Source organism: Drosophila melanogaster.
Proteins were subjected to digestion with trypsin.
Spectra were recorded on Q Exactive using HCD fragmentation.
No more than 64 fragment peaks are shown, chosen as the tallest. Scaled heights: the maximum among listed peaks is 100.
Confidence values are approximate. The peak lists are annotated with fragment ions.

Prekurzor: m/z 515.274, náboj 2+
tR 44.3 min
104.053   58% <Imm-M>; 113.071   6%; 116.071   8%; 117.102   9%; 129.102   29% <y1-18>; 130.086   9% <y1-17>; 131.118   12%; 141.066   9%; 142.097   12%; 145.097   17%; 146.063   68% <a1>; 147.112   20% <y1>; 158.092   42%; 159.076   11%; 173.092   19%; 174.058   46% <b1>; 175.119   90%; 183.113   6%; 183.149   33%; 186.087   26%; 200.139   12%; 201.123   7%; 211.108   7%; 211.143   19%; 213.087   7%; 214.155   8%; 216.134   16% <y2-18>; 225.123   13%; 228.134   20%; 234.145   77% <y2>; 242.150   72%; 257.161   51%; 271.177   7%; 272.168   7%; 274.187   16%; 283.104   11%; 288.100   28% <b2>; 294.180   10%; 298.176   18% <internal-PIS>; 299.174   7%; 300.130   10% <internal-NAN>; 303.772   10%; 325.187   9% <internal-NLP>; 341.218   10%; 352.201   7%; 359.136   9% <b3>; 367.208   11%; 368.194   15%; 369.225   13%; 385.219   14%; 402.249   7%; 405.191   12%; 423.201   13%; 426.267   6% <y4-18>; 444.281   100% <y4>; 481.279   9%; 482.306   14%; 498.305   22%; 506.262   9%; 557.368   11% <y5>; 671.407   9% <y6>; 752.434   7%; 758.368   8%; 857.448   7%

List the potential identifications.
[Acetyl]-MNANLPISK (confidence 99%)